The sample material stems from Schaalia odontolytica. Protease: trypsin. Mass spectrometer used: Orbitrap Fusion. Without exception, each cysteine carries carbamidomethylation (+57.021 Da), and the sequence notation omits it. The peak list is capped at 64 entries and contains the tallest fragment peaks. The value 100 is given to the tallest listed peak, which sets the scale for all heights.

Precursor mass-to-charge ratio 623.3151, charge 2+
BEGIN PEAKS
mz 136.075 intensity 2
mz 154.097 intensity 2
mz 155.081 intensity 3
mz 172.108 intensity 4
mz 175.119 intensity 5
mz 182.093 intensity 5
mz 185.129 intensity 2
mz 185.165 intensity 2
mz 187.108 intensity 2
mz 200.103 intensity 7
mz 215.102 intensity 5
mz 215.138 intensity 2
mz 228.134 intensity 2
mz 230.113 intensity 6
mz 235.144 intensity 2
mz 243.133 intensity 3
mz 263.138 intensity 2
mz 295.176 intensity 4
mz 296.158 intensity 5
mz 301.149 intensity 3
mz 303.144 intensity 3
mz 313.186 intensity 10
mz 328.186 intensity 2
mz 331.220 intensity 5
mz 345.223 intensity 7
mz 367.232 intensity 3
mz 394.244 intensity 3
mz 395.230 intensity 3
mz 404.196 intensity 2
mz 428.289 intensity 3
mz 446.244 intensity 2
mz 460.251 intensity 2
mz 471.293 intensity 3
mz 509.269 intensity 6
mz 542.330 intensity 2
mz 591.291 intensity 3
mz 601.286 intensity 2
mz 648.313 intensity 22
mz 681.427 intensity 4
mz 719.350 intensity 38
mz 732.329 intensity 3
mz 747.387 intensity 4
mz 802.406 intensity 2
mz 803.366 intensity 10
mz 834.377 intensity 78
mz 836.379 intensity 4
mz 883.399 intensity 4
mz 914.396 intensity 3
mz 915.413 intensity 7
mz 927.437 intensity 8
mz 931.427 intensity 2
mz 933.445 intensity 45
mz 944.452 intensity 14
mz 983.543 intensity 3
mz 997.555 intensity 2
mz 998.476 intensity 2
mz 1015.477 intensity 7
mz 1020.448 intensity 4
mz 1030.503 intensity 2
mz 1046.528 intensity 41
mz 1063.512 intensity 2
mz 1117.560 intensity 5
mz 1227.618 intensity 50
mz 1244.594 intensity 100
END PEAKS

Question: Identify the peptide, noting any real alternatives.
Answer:
1) QALVDAGMDVAR 0.99

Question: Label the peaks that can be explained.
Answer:
172.11: a2
175.12: y1
182.09: b2-H2O
185.13: int AL
187.11: int VD-CO
200.10: b2
215.10: int VD
295.18: b3-H2O
296.16: b3-NH3
313.19: b3
328.19: int LVD
345.22: y3
394.24: b4-H2O
395.23: b4-NH3
460.25: y4
509.27: b5-H2O
591.29: y5
648.31: y6
719.35: y7
834.38: y8
883.40: b9-H2O
933.45: y9
1046.53: y10
1117.56: y11